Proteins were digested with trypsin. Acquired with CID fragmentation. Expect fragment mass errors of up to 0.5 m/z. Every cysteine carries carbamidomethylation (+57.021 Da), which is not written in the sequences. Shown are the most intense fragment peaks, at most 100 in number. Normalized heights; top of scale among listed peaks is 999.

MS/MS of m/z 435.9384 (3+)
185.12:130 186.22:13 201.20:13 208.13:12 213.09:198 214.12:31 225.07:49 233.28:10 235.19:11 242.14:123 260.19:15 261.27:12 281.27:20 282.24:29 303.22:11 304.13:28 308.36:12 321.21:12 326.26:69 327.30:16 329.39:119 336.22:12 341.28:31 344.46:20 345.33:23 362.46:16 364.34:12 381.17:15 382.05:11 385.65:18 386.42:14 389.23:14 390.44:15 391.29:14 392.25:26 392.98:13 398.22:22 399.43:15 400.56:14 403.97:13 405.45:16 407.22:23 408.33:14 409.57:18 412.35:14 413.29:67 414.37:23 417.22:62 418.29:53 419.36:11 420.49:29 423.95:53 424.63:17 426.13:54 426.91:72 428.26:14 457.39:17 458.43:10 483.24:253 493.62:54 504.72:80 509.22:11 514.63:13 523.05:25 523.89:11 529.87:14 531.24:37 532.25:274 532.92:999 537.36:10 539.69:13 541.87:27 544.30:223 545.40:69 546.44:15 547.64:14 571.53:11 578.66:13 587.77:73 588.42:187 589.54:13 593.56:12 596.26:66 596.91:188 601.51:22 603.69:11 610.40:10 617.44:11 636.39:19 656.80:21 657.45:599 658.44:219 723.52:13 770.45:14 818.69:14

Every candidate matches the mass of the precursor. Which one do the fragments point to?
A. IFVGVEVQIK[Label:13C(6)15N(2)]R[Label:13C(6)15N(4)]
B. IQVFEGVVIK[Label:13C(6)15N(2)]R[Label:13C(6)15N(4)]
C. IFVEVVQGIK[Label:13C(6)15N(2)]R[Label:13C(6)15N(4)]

Answer: B, IQVFEGVVIK[Label:13C(6)15N(2)]R[Label:13C(6)15N(4)]. Per candidate, the matched b and y ions number 7 for A, 11 for B and 7 for C.

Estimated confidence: confident, 99%
Labelled peaks: {"532.92": "y9++", "483.24": "y8++", "596.91": "y10++", "185.12": "y1", "242.14": "b2", "341.28": "b3", "345.33": "y6++"}